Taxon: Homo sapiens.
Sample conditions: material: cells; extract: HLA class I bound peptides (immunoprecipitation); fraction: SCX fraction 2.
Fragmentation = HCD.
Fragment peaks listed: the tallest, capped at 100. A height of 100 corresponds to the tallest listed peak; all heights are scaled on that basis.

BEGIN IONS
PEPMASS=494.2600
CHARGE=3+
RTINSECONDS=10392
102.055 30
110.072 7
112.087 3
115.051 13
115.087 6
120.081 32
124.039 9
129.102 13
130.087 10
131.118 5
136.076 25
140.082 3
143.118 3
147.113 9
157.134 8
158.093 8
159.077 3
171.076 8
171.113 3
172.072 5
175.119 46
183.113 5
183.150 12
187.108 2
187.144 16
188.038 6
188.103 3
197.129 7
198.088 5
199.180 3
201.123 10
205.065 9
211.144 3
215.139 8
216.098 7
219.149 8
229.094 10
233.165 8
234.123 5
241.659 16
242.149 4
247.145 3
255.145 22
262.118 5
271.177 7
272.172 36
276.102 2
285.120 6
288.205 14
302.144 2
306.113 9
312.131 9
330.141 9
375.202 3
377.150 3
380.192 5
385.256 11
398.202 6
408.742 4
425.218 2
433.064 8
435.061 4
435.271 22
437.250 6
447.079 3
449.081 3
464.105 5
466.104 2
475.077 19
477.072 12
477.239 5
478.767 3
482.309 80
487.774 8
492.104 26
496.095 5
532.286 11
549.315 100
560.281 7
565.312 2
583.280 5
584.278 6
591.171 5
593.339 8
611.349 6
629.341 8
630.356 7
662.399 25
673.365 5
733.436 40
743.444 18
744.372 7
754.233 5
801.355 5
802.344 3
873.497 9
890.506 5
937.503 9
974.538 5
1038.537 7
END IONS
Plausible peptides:
  GGNTLTGM(ox)ALNFIR (firm)
Calculated mass: 1479.7504 Da
Precursor mass error: +5.2 ppm
Matched intensity: 39%
Order taken from the database: G7-M8
Ion assignments: y4 = 549.315, y1 = 175.119, y6 = 733.436, immonium F = 120.081, y5 = 662.399, y3 = 435.271, y2 = 288.205, b2 = 115.051, y4-NH3 = 532.286, b3 = 229.094, b4 = 330.141, y8-CH4SO = 873.497, y8 = 937.503, TGM(ox) internal = 306.113, b4-H2O = 312.131, y1-NH3 = 158.093, y9 = 1038.537, y2-NH3 = 271.177, b7-H2O = 583.280, y9-CH4SO = 974.538, b9-H2O = 801.355, TGM(ox)A internal = 377.150, immonium R-NH3 = 112.087, b9-NH3 = 802.344, LNF internal = 375.202, GM(ox)A internal = 276.102, a4 = 302.144, b5-H2O = 425.218